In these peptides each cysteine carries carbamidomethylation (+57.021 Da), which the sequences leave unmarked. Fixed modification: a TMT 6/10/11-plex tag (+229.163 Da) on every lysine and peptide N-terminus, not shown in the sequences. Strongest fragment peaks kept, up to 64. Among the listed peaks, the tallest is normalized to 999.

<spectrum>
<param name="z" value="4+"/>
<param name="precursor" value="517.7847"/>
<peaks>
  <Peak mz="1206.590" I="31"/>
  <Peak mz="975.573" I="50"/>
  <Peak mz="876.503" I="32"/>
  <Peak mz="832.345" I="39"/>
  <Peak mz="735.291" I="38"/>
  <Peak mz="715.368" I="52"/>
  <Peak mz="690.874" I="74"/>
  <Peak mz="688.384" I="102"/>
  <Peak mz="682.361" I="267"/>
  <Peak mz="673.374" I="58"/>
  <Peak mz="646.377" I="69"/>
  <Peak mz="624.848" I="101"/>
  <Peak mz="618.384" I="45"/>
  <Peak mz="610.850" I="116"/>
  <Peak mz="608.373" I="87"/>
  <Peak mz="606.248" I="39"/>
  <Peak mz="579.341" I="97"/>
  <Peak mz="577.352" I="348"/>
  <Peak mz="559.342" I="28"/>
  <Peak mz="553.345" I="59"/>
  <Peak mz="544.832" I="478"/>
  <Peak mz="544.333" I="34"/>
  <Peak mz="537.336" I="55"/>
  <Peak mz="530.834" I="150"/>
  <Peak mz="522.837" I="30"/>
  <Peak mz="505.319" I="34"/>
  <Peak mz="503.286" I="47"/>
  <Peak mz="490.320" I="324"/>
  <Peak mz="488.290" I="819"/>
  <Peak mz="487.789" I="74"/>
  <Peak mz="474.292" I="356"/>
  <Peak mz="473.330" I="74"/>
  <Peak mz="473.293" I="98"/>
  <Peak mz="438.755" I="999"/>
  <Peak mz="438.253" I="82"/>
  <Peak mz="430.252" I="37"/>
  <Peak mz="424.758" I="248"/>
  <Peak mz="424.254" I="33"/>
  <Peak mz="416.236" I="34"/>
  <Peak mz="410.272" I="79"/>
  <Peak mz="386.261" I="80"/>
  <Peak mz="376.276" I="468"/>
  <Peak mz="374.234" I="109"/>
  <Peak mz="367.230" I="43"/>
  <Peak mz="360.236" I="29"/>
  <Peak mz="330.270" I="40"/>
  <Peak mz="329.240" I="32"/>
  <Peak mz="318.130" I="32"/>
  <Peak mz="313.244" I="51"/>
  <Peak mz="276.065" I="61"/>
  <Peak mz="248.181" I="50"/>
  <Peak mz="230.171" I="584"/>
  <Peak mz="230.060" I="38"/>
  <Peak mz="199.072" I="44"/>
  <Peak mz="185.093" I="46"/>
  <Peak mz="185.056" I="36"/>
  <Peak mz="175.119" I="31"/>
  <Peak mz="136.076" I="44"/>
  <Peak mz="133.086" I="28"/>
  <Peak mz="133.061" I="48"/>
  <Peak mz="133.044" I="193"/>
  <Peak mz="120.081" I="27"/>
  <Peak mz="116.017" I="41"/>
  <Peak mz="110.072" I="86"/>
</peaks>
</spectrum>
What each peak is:
Imm-C(cam)	133.044
intact tag	230.171
internal-CN(+0.98)	276.065
b2^2	374.234
y1	376.276
b3^2	438.755
y2-NH3	473.293
b4^2	488.290
y2	490.320
b5^2	544.832
y3-H2O	559.342
y3	577.352
b6^2	624.848
b7^2	682.361
y4-NH3	688.384
b3	876.503
b4	975.573
Suggested sequence: KCEVLCN(+0.98)QSNK, good, 95%
Modified residues: deamidation on N7
Monoisotopic mass: 2067.1061 Da
Precursor error: +1.7 ppm
Matched intensity: 63%
Source protein: Transmembrane 9 superfamily member 4 (Tm9sf4, Q8BH24)

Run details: Organism(s): Mus musculus. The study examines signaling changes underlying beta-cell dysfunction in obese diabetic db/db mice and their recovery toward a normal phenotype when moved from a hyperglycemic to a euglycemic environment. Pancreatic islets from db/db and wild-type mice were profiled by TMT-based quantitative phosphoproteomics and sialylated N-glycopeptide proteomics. Sample conditions: strain: C57BL/6J; material: pancreatic islets.